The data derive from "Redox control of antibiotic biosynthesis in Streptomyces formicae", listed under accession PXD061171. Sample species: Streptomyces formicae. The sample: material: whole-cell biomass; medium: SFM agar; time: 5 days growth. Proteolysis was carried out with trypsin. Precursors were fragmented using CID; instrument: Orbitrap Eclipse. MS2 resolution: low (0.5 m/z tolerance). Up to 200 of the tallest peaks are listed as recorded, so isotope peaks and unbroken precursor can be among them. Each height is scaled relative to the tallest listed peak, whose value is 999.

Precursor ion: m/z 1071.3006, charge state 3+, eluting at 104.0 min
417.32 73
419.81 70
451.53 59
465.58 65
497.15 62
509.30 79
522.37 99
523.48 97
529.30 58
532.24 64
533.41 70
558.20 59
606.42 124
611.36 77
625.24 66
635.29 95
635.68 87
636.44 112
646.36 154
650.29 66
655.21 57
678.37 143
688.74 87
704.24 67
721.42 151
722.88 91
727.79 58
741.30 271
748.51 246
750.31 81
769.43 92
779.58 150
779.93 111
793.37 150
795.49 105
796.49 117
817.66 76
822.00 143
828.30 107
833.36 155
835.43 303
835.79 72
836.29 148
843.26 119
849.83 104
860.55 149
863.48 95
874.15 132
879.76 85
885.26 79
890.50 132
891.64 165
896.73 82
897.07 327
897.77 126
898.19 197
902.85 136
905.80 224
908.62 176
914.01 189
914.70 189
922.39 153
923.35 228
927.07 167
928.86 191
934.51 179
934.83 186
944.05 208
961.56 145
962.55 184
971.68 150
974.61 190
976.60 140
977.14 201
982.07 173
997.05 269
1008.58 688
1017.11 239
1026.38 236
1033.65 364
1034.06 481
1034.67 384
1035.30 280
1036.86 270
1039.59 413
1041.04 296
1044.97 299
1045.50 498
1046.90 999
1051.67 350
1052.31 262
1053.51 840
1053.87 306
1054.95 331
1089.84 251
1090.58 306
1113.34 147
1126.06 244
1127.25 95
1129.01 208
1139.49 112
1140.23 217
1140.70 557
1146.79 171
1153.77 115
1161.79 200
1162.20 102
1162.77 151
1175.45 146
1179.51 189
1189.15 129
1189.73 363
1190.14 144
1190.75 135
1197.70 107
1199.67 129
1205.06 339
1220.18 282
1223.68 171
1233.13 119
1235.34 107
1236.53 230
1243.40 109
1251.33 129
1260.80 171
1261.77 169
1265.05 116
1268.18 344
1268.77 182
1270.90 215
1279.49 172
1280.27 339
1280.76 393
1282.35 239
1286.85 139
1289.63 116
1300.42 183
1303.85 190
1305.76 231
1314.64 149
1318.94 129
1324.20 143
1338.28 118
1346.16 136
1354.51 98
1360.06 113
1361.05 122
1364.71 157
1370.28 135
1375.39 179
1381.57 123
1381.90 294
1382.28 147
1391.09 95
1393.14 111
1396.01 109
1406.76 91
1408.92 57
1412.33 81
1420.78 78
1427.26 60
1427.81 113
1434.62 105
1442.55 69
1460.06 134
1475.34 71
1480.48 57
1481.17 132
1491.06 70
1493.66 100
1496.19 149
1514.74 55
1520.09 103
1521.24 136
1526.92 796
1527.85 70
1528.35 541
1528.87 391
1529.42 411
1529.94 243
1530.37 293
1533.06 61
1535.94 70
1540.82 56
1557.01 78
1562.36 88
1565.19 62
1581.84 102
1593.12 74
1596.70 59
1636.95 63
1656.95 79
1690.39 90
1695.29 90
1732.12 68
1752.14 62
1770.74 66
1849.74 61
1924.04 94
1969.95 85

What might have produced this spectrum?
(+304.21)-C(+57.02)NVVIAATGDDK(+304.21)VNLVVSLLAK(+304.21) 0.99

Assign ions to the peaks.
y2 at 522.37, y3 at 635.29, a3 at 650.29, b3 at 678.37, y4 at 748.51, y5-H2O at 817.66, y5 at 835.43, b5 at 890.50, y11²⁺ at 897.07, b12²⁺ at 927.07, y6 at 934.51, b6 at 961.56, b13²⁺ at 976.60, y7 at 1033.65, b14²⁺ at 1034.06, y15²⁺ or b15²⁺ at 1090.58, y16²⁺ at 1126.06, y8 at 1146.79, y17²⁺ at 1161.79, b17²⁺ at 1189.15, y9 at 1260.80, y9 isotope at 1261.77, y19²⁺ at 1268.18, b19-H2O²⁺ at 1280.27, b10 at 1305.76, b21²⁺ at 1381.57, b11 at 1420.78

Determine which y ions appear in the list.
y2, y3, y4, y5, y6, y7, y8, y9, y11, y16, y17 and y19.

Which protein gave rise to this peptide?
Trk system potassium uptake protein TrkA (KY5_6007c, A0A291QHV8), residues 65 to 86.

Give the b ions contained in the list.
b3, b5, b6, b10, b11, b12, b13, b14, b17 and b21.